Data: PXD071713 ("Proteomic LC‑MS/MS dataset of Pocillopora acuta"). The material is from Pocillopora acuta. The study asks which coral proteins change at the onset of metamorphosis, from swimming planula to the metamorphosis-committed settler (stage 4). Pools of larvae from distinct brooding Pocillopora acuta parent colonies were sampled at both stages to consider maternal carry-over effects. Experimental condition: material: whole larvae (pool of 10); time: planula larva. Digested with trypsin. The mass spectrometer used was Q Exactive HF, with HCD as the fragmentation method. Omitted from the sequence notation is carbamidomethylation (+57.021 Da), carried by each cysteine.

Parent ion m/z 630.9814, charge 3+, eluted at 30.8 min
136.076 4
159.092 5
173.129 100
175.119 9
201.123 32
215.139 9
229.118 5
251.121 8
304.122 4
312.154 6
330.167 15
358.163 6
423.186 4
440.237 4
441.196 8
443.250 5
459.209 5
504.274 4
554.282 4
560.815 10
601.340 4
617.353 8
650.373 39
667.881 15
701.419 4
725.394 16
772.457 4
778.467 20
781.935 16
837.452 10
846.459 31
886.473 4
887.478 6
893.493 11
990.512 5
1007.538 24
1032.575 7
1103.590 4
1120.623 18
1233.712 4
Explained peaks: 1032.575 = y9; 251.121 = a2; 136.076 = immonium Y
Ranking:
1. MFDSSKYPDGKDLLFK (confidence 0.60)
Likely co-fragmented peptide: TVELDTLLNDKPIQHR [z=3] - 175.119 = y1; 201.123 = b2; 330.167 = b3; 440.237 = y3; 443.250 = b4; 650.373 = y5; 778.467 = y6; 893.493 = y7; 1007.538 = y8; 1120.623 = y9; 1233.712 = y10